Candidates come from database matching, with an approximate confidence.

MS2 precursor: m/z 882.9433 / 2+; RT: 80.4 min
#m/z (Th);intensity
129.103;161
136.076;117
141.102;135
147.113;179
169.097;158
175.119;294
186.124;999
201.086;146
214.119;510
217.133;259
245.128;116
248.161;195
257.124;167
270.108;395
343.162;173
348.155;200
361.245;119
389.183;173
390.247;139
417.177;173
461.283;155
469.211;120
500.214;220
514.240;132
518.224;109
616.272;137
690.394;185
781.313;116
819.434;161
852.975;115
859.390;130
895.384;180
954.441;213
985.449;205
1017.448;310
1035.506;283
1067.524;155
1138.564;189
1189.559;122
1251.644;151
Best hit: AGQWALAISEYEEAVK
Probability correct: 0.90
Elemental formula: C80H121N19O26
Theoretical neutral mass: 1763.8730 Da
Mass error: -0.5 ppm
Intensity explained: 19%
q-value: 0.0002
Order not fixed by the main ion series: A1-Q3, W4-A5, S9-V15
What each peak is: 147.11 -> y1+ | 954.44 -> y8+ | 1067.52 -> y9+ | 1138.56 -> y10+ | 1251.64 -> y11+ | 257.12 -> b3+ | 514.24 -> b5+ | 129.10 -> y1-H2O+ | 469.21 -> y8-NH3++ | 136.08 -> immonium Y

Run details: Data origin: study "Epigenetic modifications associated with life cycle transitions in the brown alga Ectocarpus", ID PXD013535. This sample is of Ectocarpus siliculosus origin. Sample details: strain: Ec32; material: histones from isolated nuclei; extract: acid-extracted histones, SDS-PAGE gel band, protease digest. Proteins were proteolysed with trypsin. Note that the data were acquired on Q Exactive HF-X with HCD fragmentation.